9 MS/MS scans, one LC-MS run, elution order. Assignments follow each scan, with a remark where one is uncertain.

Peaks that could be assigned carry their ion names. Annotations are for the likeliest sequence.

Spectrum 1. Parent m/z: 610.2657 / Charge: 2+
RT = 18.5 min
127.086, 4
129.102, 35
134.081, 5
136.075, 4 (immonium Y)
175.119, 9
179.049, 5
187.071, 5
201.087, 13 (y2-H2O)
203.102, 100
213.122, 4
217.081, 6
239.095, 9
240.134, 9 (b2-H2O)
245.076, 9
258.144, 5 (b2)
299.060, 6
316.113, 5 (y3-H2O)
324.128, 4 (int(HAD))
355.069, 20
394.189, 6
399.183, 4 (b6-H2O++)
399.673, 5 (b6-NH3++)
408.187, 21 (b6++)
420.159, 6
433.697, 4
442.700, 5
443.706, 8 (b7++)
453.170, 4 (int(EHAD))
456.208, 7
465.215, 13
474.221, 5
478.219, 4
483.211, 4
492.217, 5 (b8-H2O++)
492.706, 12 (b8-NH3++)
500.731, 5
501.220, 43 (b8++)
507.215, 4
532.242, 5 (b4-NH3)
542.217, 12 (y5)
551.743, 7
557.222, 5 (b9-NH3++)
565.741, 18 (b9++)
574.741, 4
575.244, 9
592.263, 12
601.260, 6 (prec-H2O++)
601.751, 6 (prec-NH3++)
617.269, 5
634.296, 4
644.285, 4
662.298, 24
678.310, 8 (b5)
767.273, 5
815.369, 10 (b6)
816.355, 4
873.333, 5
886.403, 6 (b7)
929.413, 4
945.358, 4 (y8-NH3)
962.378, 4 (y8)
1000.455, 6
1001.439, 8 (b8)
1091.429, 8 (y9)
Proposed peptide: KEQYEHADEA [0.99]
Chemical formula: C51H74N14O21; Calculated monoisotopic mass: 1218.5153 Da; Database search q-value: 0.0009; Organism: Homo sapiens; Order not fixed by the main ion series: Q3-E5

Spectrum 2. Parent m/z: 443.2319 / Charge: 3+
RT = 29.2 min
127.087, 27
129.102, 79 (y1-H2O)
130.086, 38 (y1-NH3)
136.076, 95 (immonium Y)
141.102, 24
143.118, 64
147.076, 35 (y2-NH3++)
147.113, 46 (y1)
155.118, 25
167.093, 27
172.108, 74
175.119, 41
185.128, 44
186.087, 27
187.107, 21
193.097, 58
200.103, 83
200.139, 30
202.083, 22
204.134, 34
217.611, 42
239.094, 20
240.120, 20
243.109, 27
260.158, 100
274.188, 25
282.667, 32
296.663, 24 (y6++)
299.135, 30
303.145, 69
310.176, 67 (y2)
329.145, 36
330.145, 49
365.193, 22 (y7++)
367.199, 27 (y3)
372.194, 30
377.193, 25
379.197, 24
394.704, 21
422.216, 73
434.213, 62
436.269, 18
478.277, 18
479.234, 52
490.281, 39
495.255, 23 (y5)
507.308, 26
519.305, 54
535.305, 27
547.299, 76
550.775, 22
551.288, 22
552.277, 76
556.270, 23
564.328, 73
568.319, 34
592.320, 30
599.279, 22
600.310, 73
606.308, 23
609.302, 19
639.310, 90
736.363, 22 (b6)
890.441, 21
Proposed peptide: [Acetyl]-SIQVEHPAGGYK [0.70]

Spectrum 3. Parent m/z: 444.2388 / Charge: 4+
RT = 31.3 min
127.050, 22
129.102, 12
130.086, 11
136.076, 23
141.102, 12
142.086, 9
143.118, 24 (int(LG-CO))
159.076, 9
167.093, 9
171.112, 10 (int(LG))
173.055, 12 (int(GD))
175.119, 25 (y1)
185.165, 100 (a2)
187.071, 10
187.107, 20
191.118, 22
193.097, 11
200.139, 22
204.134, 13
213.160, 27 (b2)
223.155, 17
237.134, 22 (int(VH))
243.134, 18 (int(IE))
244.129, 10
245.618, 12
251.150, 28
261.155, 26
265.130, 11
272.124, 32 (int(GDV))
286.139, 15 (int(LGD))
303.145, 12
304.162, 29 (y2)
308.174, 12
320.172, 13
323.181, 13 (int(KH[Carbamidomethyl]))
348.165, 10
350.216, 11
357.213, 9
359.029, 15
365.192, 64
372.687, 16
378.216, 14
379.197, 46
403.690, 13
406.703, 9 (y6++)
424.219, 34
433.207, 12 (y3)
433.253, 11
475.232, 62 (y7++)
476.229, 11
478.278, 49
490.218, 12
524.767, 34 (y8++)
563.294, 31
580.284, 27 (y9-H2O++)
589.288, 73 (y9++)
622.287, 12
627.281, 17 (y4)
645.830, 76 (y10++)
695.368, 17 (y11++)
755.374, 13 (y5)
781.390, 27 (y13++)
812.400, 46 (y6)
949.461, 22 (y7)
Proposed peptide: VLGDVIEVHGKH[Carbamidomethyl]EER [0.75] or VLGDVIEVHGKHE[Carbamidomethyl]ER [0.15]
The doubt is over which residue is modified.
Organism: Homo sapiens

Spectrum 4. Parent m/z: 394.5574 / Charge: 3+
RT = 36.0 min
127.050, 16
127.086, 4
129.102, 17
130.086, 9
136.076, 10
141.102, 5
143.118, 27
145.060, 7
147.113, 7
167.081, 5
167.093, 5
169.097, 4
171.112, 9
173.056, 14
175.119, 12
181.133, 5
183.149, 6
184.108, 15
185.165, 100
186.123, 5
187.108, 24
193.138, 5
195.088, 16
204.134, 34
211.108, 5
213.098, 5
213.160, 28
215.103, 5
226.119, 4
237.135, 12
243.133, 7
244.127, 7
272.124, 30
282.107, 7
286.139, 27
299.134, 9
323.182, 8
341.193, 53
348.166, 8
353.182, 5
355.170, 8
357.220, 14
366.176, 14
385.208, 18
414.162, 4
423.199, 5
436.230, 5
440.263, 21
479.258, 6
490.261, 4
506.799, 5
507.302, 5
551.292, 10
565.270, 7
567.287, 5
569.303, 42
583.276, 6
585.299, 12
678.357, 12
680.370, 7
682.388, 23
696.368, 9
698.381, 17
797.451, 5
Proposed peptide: none found

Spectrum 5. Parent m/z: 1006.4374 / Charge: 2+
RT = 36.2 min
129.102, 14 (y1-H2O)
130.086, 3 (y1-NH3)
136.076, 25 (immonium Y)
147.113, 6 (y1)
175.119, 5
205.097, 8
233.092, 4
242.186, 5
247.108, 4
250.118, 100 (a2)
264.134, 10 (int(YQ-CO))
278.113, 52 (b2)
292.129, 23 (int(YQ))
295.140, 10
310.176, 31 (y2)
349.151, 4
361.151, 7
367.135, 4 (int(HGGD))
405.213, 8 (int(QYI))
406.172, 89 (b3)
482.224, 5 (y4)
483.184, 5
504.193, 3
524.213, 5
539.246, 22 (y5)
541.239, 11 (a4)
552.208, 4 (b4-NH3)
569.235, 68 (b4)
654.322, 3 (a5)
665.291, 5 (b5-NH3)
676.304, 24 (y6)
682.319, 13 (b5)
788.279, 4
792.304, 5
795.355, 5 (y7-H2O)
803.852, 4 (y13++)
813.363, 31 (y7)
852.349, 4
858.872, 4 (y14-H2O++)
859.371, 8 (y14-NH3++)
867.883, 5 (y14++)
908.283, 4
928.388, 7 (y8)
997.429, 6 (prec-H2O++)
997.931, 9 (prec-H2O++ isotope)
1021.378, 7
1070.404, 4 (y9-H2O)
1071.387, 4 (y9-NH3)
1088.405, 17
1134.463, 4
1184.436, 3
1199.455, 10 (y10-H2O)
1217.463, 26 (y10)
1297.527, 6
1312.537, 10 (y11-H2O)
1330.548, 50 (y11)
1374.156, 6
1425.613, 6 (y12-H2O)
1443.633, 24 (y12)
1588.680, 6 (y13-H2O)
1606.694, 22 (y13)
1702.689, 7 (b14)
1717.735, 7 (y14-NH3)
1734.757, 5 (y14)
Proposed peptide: [Carbamidomethyl]-GYQYILEC[Carbamidomethyl]DHHGGDYK [0.70]

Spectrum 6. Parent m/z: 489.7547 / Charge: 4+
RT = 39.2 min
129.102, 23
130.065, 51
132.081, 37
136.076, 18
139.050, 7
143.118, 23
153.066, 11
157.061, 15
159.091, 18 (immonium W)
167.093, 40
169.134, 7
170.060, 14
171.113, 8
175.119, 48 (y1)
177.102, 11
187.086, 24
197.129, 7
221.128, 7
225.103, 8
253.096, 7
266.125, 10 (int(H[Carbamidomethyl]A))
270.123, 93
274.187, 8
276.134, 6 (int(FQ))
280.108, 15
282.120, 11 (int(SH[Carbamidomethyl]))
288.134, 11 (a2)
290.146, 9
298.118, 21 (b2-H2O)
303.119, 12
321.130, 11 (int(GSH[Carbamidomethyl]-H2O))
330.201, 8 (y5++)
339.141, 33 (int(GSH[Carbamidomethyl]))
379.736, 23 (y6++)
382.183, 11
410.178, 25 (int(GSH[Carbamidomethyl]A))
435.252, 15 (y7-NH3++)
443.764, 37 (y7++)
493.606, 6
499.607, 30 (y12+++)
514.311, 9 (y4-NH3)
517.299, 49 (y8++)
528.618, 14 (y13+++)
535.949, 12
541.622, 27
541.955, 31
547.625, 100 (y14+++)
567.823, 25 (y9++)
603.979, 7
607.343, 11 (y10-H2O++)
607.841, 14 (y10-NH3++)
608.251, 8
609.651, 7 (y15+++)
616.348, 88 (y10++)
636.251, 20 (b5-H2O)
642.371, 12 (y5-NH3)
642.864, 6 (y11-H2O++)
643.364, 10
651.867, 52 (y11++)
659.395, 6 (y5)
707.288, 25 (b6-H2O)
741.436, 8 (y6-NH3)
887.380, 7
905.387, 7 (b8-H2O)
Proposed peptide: EWGSH[Carbamidomethyl]APTFQVQSIRR [0.55] or [Carbamidomethyl]-EWGSHAPTFQVQSIRR [0.15]
The doubt is over which residue is modified.

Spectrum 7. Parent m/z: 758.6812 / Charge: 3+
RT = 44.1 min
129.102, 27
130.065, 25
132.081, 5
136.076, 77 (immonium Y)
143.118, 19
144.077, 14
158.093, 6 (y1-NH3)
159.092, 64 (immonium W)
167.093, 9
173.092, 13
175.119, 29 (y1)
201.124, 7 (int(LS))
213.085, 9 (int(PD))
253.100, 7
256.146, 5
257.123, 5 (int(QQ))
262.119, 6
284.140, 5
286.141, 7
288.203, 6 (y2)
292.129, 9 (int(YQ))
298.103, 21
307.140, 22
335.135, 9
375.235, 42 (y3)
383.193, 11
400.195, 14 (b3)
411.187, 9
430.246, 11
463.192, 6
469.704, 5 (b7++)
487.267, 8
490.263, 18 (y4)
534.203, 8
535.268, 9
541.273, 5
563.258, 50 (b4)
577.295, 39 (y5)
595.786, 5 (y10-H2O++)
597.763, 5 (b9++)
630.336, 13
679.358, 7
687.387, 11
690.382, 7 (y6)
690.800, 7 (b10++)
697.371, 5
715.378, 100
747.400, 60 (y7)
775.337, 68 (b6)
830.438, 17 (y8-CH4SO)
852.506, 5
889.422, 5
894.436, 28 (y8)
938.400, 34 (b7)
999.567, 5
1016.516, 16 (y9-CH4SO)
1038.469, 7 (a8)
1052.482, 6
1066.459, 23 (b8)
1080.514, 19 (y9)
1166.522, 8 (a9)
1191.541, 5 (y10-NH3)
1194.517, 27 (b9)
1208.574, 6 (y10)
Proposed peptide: [Carbamidomethyl]-RGEYPDYQQWM[Oxidation]GLSDSIR [0.60] or RGE[Carbamidomethyl]YPDYQQWM[Oxidation]GLSDSIR [0.10]
The doubt is over which residue is modified.

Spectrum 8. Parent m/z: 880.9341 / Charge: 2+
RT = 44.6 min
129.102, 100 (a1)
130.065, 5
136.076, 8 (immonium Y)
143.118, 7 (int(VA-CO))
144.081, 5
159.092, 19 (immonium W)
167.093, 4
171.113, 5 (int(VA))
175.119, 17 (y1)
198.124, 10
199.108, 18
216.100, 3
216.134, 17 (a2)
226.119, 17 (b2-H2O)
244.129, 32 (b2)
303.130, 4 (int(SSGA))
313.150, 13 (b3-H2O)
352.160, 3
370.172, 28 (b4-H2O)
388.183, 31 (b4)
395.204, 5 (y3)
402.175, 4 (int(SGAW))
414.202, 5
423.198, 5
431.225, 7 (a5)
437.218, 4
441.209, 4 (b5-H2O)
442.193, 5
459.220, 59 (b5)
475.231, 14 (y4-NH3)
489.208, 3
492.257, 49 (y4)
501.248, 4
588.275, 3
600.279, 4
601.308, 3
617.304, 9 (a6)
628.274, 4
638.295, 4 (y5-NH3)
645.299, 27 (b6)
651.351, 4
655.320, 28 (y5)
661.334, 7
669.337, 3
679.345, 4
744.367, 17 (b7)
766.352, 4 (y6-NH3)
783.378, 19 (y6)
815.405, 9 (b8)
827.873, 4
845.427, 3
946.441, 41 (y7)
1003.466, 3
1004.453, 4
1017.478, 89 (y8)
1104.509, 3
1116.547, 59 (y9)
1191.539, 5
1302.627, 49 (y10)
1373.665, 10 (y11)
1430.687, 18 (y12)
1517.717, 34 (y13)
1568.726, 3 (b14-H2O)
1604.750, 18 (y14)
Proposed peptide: [Carbamidomethyl]-VSSGAWVAYQYPGYR [0.80]

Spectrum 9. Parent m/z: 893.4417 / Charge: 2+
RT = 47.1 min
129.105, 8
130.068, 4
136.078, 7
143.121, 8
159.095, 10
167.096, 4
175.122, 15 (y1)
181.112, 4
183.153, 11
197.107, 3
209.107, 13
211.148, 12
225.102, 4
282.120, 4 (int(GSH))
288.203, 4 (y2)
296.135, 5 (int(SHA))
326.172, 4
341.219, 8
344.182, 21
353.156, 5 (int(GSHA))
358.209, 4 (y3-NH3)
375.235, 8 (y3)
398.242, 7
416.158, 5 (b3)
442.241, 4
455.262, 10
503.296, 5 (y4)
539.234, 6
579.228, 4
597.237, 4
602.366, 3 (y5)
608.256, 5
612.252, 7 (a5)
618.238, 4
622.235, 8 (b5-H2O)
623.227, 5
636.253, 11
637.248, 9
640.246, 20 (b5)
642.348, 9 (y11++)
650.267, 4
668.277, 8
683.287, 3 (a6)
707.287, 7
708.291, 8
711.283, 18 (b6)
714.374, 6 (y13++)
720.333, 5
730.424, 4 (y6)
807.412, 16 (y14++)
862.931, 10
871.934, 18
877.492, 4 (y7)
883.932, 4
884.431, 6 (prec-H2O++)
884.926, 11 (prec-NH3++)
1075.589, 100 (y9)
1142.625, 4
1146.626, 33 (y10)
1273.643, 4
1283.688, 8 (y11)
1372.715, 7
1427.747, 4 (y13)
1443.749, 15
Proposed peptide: [Carbamyl]-EWGSHAPTFQVQSIR [0.90]
Chemical formula: C79H116N24O24; Calculated monoisotopic mass: 1784.8594 Da; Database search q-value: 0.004; Organism: Homo sapiens; Order not fixed by the main ion series: P7-T8

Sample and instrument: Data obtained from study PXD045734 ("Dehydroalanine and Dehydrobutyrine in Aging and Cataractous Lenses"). The analysed material came from Homo sapiens. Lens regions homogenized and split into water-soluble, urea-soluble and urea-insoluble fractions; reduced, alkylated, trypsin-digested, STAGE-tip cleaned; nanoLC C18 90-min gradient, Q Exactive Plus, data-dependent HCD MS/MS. Recorded for this sample: material: lens fiber cells; extract: urea-insoluble fraction; lens region: inner nucleus. The digestion used trypsin. Fragmentation used: HCD.